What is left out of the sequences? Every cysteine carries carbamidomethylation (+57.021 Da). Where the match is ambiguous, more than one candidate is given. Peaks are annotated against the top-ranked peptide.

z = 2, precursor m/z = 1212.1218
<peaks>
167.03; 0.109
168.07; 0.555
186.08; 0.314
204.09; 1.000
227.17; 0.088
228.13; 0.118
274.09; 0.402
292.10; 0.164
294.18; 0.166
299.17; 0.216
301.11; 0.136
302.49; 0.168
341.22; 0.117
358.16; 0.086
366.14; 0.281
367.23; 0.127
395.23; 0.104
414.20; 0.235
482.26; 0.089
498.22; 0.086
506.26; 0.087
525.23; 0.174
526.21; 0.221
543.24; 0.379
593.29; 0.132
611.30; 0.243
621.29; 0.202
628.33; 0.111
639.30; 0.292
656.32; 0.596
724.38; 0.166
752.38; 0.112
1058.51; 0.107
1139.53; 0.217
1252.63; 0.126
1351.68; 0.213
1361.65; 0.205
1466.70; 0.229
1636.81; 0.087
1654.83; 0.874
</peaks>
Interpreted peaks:
1361.65: y_12
1654.83: y_15 +PPV
358.16: b_3 +IED
543.24: b_5 +AN
656.32: b_6 +L
1636.81: y_15-H2O
525.23: b_5-H2O
526.21: b_5-NH3
639.30: b_6-NH3
752.38: b_7-NH3
628.33: a_6
294.18: internal-PPV
299.17: internal-ANL
301.11: internal-DAN
341.22: internal-NLI
414.20: internal-DANL
506.26: internal-PPVPD
621.29: internal-PPVPDD
Potential peptides:
* IEDANLIPPVPDDKFQDLVDAV (prob. 0.60)
Precursor neutral mass: 2422.229 Da

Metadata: organism=Homo sapiens. Conditions of this sample: material: Achilles tendon biopsy; clinical group: acute Achilles tendon rupture; method: C18 nanoLC, Q Exactive HF, data-dependent HCD. Protein digestion was performed with trypsin. Precursors were fragmented using HCD.